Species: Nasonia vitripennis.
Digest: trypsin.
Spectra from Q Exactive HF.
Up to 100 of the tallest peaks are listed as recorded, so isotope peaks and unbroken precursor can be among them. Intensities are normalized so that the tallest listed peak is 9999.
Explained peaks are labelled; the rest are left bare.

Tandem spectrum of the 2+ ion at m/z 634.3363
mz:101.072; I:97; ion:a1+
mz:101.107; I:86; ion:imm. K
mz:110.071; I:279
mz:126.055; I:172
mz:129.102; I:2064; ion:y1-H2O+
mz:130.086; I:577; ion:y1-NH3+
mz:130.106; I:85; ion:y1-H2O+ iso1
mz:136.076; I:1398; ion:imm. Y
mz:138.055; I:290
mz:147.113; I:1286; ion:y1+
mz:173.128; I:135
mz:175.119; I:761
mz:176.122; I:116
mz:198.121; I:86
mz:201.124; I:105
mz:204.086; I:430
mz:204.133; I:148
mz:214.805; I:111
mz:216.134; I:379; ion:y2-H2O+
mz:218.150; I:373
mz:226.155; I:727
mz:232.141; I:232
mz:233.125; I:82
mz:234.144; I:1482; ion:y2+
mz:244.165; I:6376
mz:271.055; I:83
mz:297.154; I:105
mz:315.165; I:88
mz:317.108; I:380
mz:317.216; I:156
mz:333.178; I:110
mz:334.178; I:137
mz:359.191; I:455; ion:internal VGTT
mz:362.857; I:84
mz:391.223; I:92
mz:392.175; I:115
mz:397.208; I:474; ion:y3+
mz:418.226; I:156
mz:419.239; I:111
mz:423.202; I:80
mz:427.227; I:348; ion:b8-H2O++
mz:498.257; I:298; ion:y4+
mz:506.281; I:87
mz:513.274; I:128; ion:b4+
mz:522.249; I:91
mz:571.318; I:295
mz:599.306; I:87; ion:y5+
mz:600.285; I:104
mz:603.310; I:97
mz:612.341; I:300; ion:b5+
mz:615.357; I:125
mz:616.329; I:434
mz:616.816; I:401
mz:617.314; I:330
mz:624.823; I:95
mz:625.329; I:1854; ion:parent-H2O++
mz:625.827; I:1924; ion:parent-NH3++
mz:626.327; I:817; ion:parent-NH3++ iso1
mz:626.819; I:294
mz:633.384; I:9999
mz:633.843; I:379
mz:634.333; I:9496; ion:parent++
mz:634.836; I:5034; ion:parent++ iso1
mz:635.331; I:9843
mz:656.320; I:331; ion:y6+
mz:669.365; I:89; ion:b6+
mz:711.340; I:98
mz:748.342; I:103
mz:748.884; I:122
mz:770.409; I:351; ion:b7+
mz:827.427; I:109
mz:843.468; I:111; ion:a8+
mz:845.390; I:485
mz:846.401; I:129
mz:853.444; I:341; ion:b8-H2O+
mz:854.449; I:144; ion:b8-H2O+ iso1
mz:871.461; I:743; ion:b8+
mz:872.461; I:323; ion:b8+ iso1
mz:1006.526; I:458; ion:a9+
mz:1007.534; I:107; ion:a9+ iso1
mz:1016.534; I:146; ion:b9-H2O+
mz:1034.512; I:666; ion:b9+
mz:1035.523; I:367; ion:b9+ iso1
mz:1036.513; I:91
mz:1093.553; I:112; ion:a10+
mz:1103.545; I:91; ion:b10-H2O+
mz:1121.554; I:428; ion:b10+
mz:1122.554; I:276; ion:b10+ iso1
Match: QREVVGTTYSK
Confidence: 98%
Molecular formula: C54H90N16O19
Calculated monoisotopic mass: 1266.6568 Da
Precursor mass error: +1.0 ppm
Explained intensity: 49%
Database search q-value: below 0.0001
Protein: Caprin-1 dimerization domain-containing protein (A0A7M7Q8K7)
Location: 191-201
Order taken from the database: Q1-V4